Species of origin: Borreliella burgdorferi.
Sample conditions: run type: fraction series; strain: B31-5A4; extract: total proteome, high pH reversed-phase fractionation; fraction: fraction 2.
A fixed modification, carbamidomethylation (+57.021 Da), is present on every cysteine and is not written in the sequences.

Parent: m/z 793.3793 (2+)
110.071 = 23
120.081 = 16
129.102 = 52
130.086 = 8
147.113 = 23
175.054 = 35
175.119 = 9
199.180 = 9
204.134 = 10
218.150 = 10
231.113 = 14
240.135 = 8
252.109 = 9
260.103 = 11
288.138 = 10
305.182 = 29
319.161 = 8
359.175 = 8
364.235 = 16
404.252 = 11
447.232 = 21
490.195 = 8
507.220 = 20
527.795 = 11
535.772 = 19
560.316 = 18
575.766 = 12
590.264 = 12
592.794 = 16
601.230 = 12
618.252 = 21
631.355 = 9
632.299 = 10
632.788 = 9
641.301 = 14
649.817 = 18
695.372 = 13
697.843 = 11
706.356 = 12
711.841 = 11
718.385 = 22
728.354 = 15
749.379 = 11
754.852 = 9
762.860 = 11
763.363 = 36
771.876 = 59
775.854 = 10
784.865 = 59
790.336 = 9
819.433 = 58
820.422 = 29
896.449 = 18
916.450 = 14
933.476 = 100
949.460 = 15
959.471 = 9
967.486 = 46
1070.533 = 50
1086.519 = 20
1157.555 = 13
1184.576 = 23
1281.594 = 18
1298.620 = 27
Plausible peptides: no confident match